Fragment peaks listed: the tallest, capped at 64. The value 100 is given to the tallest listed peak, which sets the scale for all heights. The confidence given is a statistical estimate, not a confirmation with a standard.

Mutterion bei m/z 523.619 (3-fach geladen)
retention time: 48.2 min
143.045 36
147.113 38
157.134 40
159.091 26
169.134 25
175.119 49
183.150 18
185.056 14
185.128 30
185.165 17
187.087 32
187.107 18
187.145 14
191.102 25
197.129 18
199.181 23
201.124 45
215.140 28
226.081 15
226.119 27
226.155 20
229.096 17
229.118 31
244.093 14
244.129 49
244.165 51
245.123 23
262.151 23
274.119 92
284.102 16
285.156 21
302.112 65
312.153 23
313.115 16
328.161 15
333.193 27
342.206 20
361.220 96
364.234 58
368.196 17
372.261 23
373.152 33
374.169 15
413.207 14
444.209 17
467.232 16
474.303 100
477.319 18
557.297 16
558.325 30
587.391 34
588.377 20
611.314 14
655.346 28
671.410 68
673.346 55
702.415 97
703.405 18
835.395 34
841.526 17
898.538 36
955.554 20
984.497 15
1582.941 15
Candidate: DWAIQNGILADKPK
Certainty: firm, 99%
Explained intensity: 26%
Backbone bonds with an ion: 9 of 13
Measured neutral mass: 1567.835 Da
Peak labels:
ion	m/z
y1	147.113
imm(W)	159.091
y2-H2O	226.155
y2	244.165
a2	274.119
b2-H2O	284.102
internal NGI	285.156
b2	302.112
y3	372.261
b3	373.152
y5	558.325
y6	671.410
y8	841.526
y9	955.554

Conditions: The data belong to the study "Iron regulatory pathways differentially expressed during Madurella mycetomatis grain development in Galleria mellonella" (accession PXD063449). Organism: Madurella mycetomatis. The protein sample was treated with trypsin for digestion. The instrument in this experiment was Q Exactive; ions were fragmented by HCD.